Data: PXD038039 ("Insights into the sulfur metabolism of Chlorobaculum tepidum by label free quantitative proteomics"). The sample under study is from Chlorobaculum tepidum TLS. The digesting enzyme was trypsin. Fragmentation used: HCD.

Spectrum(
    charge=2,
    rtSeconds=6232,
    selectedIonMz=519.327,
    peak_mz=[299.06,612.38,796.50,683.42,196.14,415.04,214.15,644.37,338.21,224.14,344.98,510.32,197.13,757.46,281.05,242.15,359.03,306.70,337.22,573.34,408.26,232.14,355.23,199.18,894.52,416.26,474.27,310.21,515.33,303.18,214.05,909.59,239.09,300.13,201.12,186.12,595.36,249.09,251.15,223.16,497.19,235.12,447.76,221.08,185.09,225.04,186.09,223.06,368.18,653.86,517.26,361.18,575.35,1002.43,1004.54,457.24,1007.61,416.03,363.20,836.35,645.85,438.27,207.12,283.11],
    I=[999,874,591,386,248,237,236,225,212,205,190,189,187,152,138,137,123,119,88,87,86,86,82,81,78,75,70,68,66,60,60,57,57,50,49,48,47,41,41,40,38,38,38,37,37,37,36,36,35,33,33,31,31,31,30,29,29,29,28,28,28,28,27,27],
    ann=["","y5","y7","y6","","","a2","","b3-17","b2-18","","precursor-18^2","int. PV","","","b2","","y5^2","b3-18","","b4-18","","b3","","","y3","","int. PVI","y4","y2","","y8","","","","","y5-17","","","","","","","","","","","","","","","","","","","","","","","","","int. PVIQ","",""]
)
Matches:
#1 QLLAPVIQR	0.99
Formula: C47H84N14O12
Intensity explained: 50%
Cleavages seen: 7 of 8
Residues the ladder does not order: Q8-R9